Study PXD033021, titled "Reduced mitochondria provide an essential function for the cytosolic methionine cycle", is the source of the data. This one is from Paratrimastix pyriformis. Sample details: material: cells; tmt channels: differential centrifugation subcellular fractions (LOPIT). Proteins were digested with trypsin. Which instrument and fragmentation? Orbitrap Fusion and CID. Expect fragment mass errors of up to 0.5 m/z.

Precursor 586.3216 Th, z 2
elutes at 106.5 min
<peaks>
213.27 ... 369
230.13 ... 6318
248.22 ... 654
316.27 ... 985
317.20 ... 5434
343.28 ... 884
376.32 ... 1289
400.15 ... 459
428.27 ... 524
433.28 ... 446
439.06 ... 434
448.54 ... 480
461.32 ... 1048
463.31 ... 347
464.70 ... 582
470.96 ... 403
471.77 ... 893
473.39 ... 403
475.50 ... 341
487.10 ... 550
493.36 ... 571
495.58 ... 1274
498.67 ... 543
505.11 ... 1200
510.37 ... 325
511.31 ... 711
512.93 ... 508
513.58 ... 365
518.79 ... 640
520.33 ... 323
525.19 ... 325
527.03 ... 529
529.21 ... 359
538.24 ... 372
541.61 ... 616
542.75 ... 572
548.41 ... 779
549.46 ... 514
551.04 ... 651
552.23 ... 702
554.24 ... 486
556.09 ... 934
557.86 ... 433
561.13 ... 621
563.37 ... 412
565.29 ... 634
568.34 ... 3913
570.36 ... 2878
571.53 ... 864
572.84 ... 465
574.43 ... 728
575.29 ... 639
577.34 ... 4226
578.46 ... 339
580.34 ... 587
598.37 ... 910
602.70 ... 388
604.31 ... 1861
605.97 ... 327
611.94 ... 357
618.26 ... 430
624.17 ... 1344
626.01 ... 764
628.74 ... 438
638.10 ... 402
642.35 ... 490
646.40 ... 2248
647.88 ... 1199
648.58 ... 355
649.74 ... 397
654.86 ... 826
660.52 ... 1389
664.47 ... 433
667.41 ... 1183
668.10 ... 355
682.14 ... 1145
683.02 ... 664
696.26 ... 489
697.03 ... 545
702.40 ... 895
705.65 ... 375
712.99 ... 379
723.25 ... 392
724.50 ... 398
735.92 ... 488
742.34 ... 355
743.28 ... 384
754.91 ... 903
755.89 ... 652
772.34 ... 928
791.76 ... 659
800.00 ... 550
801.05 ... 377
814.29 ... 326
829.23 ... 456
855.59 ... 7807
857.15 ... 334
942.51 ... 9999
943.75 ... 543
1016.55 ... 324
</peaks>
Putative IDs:
#1 [TMT6plex]-LPQVGMSPN [98%]
PTMs: a TMT 6/10/11-plex tag on the N-terminus
Chemical formula: C48[13C]4H87N12[15N]O15S
Theoretical neutral mass: 1170.6270 Da
Error: +1.4 ppm
Bond coverage: 6 of 8
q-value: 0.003
Protein: Phosphatidylinositol glycan anchor biosynthesis class U protein (PAPYR_446, A0ABQ8UVR3)
Residues: 2266-2274
Neutral mass: 1170.629 Da
Order taken from the database: P2-Q3, P8-N9
Assigned peaks: 230.13 is y2; 317.20 is y3; 343.28 is b1; 505.11 is y5; 568.34 is b3; 577.34 is precursor-H2O²⁺; 604.31 is y6; 667.41 is b4; 724.50 is b5; 855.59 is b6; 942.51 is b7